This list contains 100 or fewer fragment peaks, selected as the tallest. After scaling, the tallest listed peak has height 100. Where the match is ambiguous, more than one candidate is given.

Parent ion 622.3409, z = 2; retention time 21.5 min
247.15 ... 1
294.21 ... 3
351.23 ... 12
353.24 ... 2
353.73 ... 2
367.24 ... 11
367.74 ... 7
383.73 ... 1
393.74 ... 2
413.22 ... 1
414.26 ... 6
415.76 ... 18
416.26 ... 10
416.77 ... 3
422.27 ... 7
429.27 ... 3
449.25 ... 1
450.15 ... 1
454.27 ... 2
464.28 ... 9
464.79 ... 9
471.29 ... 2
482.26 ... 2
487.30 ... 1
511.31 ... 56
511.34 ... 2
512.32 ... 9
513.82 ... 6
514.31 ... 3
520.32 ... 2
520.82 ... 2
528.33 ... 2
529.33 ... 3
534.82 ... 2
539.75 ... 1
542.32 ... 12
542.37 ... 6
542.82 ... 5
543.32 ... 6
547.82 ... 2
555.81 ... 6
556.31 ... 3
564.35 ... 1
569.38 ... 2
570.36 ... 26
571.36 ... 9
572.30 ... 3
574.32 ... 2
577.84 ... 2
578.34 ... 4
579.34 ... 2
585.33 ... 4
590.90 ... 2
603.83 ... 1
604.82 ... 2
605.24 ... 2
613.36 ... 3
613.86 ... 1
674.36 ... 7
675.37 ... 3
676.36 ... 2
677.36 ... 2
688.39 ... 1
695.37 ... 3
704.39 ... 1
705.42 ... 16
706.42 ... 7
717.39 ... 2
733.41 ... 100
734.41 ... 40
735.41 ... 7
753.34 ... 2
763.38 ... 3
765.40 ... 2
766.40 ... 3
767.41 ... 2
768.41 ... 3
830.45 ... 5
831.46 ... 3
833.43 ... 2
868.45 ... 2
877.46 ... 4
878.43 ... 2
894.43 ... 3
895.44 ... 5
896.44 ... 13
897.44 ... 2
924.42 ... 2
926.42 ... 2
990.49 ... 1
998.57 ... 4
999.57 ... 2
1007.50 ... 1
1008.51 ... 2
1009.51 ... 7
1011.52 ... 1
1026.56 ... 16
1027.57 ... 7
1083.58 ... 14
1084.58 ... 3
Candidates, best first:
1) SRVQVYPPVGAA (0.99)
PTMs: none | Precursor mass error: -3.9 ppm | Share of listed intensity explained: 61% | Backbone bonds with an ion: 6 of 11 | From protein: S-arrestin (SAG, P10523) | Position in protein: 90-101 | Specificity: one end was not made by the enzyme
Annotation: 733.41 b6; 511.31 y6; 734.41 b6 13C; 570.36 b5; 415.76 b7²⁺; 1026.56 b9; 705.42 a6; 1083.58 b10; 542.32 a5; 367.24 b6²⁺; 571.36 b5 13C; 464.28 b8²⁺; 674.36 y7; 1027.57 b9 13C; 1009.51 b9-NH3; 414.26 y5; 830.45 b7; 998.57 a9; 675.37 y7 13C; 1084.58 b10 13C; 613.36 p-H2O²⁺; 831.46 b7 13C; 454.27 b4-NH3

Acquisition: The sample was taken from Homo sapiens. Experimental condition: material: neural retina; clinical group: healthy (no visual impairment). Digestion: chymotrypsin. The instrument in this experiment was timsTOF Pro 2. Expect fragment mass errors of up to 0.5 m/z.